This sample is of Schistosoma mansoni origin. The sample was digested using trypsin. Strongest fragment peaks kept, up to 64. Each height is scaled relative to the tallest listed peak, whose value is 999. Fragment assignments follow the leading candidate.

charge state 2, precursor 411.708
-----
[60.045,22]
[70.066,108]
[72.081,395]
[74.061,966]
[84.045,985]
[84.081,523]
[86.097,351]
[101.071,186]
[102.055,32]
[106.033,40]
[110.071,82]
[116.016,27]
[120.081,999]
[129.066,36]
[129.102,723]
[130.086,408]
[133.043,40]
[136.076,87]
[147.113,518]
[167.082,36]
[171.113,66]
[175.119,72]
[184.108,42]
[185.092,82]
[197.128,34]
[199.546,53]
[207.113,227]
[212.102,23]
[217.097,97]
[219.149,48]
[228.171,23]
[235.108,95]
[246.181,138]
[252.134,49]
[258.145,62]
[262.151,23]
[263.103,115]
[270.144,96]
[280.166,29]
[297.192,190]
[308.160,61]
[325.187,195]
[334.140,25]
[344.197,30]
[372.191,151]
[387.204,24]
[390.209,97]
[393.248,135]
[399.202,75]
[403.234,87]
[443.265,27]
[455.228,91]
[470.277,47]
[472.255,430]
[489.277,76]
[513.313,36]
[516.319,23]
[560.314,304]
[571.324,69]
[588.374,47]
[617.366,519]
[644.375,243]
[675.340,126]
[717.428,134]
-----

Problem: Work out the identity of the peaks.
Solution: {"175.12": "y1", "262.15": "y2", "390.21": "y3", "489.28": "y4", "560.31": "y5", "675.34": "y6", "263.10": "b2", "334.14": "b3", "472.26": "y4-NH3", "235.11": "a2", "60.05": "immonium S", "72.08": "immonium V", "84.05": "immonium Q-NH3", "101.07": "immonium Q", "120.08": "immonium F"}

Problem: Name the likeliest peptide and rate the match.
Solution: FDAVQSR (confident)

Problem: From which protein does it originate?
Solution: Charged multivesicular body protein 1a (A0A3Q0KG83), residues 77 to 83; number of other genes with the same peptide: 1.

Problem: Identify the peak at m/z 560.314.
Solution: The peak at m/z 560.314 is y5: the last 5 residues (AVQSR), charge 1+.

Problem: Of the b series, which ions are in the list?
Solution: b2 and b3.

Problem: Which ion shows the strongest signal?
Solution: That peak, m/z 120.081, is immonium F: the immonium ion of phenylalanine.